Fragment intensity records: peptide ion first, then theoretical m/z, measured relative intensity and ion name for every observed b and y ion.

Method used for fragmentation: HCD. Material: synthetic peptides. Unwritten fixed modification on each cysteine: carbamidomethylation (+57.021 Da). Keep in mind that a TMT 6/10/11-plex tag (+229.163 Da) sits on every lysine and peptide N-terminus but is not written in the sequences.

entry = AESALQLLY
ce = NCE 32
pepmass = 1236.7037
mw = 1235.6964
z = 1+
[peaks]
(301.207,0.05) b1
(430.250,0.13) b2
(517.282,0.16) b3
(588.319,0.46) b4
(701.403,0.50) b5
(829.462,1.00) b6
(942.546,0.68) b7
(1055.630,0.31) b8

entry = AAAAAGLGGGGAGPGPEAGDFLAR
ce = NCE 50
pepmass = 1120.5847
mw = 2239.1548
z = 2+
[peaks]
(175.119,0.39) y1
(246.156,0.08) y2
(301.207,0.97) b1
(359.240,0.04) y3
(372.244,1.00) b2
(443.282,0.87) b3
(506.309,0.29) y4
(514.319,0.50) b4
(585.356,0.23) b5
(621.336,0.01) y5
(642.377,0.29) b6
(678.357,0.02) y6
(749.394,0.05) y7
(755.461,0.05) b7
(812.483,0.03) b8
(869.504,0.02) b9
(926.526,0.02) b10
(975.489,0.01) y9
(983.547,0.03) b11
(1032.511,0.01) y10
(1054.584,0.01) b12
(1111.606,0.01) b13
(1129.564,0.01) y11

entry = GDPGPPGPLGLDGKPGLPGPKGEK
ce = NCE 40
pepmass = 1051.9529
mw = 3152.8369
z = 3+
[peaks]
(287.192,0.08) b1
(376.276,0.13) y1
(402.219,1.00) b2
(499.271,0.05) b3
(505.318,0.02) y2
(508.829,0.04) y5(2+)
(537.340,0.01) y6(2+)
(556.293,0.22) b4
(562.340,0.09) y3
(585.866,0.19) y7(2+)
(642.408,0.02) y8(2+)
(653.346,0.08) b5
(719.445,0.09) y10(2+)
(750.398,0.01) b6
(807.420,0.09) b7
(858.988,0.08) b14(2+)
(898.074,0.01) y11(2+)
(904.473,0.01) b8
(919.598,0.02) y4
(926.585,0.11) y12(2+)
(936.025,0.03) b16(2+)
(984.098,0.01) y13(2+)
(992.567,0.02) b17(2+)
(1016.650,0.16) y5
(1069.151,0.02) y15(2+)
(1073.672,0.09) y6
(1074.578,0.04) b10
(1170.725,0.57) y7
(1174.219,0.02) y17(2+)
(1187.662,0.03) b11
(1202.730,0.03) y18(2+)
(1251.257,0.03) y19(2+)
(1283.809,0.05) y8
(1299.783,0.02) y20(2+)
(1302.689,0.09) b12
(1340.830,0.03) y9
(1359.711,0.02) b13
(1437.883,0.21) y10